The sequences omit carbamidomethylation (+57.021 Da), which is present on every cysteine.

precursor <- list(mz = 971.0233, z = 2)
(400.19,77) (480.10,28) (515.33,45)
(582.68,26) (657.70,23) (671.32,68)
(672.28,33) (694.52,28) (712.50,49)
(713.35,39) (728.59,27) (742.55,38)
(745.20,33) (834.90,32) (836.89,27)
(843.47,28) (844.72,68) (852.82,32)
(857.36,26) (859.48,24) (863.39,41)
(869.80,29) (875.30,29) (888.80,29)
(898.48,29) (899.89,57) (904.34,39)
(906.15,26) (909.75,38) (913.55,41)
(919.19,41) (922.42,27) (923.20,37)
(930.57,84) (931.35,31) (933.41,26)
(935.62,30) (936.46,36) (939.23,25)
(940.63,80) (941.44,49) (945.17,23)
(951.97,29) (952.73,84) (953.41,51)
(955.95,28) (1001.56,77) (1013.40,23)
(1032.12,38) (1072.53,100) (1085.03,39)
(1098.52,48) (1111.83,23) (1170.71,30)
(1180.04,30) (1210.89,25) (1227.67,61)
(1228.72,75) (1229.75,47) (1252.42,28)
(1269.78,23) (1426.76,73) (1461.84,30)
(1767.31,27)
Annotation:
1072.53,y11
930.57,y9
940.63,b9
400.19,y3
1001.56,y10
1426.76,b15
671.32,y6
941.44,b9 isotope
1098.52,b11
515.33,y4
742.55,y7
672.28,y6 isotope
1461.84,y14
869.80,b8
843.47,y8
480.10,b5
922.42,b9-H2O or y18 2+
728.59,a7
Matches:
1) PAPDVYLLAASTAGVDPQR - 0.99
PTMs: none | Chemical formula: C86H137N23O28 | Error: +16.3 ppm | Explained intensity: 36% | Bonds covered: 9 of 18 | Neutral mass: 1940.032 Da

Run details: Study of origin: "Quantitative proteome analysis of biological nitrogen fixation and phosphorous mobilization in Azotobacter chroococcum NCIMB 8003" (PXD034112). Conditions of this sample: organism: Azotobacter chroococcum; strain: NCIMB 8003; material: cells. Protein digestion was performed with trypsin. Fragmentation was carried out by CID, with Orbitrap Fusion as the instrument. Fragment m/z values are accurate only to about 0.5.